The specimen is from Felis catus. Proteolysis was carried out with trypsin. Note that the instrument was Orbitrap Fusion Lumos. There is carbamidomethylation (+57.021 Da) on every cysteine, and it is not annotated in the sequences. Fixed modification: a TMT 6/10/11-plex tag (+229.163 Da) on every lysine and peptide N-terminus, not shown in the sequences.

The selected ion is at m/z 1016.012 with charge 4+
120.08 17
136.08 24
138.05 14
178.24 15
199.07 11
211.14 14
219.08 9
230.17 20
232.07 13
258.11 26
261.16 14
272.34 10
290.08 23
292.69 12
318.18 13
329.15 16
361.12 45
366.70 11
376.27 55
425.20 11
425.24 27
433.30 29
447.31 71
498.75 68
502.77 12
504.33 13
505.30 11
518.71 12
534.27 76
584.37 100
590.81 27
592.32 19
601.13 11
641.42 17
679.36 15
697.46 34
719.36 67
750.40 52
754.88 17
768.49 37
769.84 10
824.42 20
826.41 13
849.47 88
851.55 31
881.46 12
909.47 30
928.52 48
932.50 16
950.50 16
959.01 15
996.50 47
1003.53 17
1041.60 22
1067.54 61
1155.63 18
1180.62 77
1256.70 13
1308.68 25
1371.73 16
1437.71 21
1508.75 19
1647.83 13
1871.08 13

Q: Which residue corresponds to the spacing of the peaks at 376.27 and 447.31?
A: Spacing 71.04 -> alanine (A), residue mass 71.04.

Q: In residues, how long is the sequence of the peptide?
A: 32 amino acid residues.

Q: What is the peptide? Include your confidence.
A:
#1 FQSSAVM(ox)ALQEACEAYLVGLFEDTNLCAIHAK, 99%

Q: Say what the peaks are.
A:
120.08 immonium F
136.08 immonium Y
219.08 int. M(ox)A
230.17 whole tag
232.07 int. AC
258.11 int. QE
261.16 int. LF
290.08 int. CE
292.69 y3 2+
318.18 int. GLF
329.15 int. QEA
361.12 int. EAC
376.27 y1
447.31 y2
505.30 b2
584.37 y3
592.32 b3
679.36 b4
697.46 y4
750.40 b5
768.49 y5
824.42 y12 2+
849.47 b6
909.47 y14 2+
928.52 y6
932.50 b7-CH4SO
950.50 y15-NH3 2+
959.01 y15 2+
996.50 b7
1003.53 b8-CH4SO
1041.60 y7
1067.54 b8
1180.62 b9
1256.70 y9
1308.68 b10
1371.73 y10
1508.75 b12
1647.83 y12

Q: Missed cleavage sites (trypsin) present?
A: No missed sites.

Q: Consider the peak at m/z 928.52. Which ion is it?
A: The ion observed at m/z 928.52 is y6. It represents the last 6 residues (CAIHAK), charge 1+.

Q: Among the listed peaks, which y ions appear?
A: y1, y2, y3, y4, y5, y6, y7, y9, y10, y12, y14 and y15.